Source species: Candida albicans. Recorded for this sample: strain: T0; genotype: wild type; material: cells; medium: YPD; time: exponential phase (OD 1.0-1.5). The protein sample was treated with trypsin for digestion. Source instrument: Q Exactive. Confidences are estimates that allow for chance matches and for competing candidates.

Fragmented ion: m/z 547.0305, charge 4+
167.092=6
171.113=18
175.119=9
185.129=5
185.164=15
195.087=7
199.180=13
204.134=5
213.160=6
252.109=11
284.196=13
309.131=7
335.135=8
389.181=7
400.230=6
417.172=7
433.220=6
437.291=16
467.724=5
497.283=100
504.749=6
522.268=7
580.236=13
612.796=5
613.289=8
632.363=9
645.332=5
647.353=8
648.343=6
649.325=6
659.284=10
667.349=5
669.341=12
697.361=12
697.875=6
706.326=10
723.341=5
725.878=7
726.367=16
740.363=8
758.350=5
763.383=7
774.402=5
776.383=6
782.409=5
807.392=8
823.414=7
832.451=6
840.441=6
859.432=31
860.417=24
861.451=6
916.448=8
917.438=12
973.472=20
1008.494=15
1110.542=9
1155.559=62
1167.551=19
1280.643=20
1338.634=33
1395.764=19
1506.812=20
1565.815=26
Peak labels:
y7 859.43
y11 1280.64
y13 1506.81
y8 973.47
y10 1167.55
internal-IIG 284.20
b5 580.24
y12^2 697.36
y9 1110.54
y1 175.12
y5 647.35
internal-GNY 335.14
a4 389.18
b4 417.17
internal-GHN 309.13
Peptide: (+57.02)-TSGNYVIIIGHNPDENKTR, 70%; else none of these, 30%
Measured neutral mass: 2184.093 Da